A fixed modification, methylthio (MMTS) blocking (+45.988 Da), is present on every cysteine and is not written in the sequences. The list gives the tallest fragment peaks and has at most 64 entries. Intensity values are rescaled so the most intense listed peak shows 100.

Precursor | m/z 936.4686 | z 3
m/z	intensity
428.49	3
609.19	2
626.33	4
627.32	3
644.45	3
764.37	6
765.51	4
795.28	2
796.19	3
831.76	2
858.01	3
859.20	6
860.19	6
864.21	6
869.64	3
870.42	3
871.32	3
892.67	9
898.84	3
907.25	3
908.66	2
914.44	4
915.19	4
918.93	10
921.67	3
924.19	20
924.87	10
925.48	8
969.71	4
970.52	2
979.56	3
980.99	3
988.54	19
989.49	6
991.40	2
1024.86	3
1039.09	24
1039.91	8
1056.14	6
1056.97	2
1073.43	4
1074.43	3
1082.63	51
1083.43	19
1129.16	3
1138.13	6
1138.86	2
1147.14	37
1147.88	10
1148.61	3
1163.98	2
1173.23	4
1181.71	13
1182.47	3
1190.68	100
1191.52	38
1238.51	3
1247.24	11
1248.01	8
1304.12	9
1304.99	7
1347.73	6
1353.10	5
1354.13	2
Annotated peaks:
764.37	y7
892.67	y8
924.19	y16++
988.54	y17++
1039.09	y18++
1082.63	y19++
1147.14	y20++
1190.68	y21++
1247.24	y22++
1304.12	y23++
1347.73	y24++
644.45	b6
1173.23	b21++
1181.71	y21-H2O++
626.33	b6-H2O
765.51	y7 isotope
Assignment: ISNLSESTEEQDLEQLVKPFGQTSK
Assignment confidence: 99%
Modifications: none; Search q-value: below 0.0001; Source protein: Eukaryotic translation initiation factor 3 subunit G (BEMITA_LOCUS10083, A0A9P0F4C5); Residues: 200-224

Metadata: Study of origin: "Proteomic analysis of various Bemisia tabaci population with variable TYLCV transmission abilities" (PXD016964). In terms of species, the sample is from Bemisia tabaci. Experimental condition: material: whole adult insects; medium: cotton seedlings. Peptides were produced with trypsin as the protease. Which instrument? LTQ Orbitrap Velos. The fragment scans are low resolution (about ±0.5 m/z).